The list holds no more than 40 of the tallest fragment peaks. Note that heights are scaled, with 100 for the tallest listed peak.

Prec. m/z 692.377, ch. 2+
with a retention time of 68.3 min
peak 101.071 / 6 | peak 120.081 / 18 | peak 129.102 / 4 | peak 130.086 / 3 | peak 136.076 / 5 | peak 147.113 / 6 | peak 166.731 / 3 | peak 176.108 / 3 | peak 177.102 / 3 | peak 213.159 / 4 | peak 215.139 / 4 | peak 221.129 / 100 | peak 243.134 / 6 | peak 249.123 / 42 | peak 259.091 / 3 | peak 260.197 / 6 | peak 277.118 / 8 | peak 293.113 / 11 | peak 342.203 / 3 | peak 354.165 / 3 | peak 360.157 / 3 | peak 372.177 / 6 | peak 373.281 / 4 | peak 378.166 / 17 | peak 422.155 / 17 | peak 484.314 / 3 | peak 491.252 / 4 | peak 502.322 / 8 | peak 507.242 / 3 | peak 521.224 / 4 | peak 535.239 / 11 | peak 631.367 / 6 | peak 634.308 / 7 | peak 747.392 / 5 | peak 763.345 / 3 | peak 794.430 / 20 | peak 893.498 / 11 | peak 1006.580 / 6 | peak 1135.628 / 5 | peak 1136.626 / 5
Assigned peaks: y1 (147.113), y2 (260.197), y3 (373.281), y4 (502.322), y5 (631.367), y6 (794.430), y7 (893.498), y8 (1006.580), y9 (1135.628), b2 (249.123), b3 (378.166), b4 (491.252), y1-H2O (129.102), y1-NH3 (130.086), y4-H2O (484.314), b3-H2O (360.157), a2 (221.129), internal LV (213.159), internal EL-CO (215.139), internal EL (243.134), internal EE (259.091), internal FE (277.118), internal YE (293.113), internal ELV (342.203), internal EEL-H2O (354.165), internal EEL (372.177), internal YEE (422.155), internal VYEE (521.224), internal YEEL (535.239), immonium F (120.081), immonium Y (136.076), y9 13C (1136.626)
Ranking:
  TFELVYEELLK (99%)
Mods: none
Elemental formula: C66H102N12O20
Calculated mass: 1382.7333 Da
Matched intensity: 92%
Backbone bonds with an ion: 9 of 10
Protein's organism: Homo sapiens
Measured neutral mass: 1382.739 Da
Order taken from the database: T1-F2

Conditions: The sample derives from Homo sapiens. Conditions of this sample: clinical group: histologically normal; time: adult; material: lung; extract: basic reversed-phase peptide fractionation; method: basic reversed-phase fractionation, LTQ Orbitrap Velos; fraction: 15. For these spectra the fragmentation method was HCD.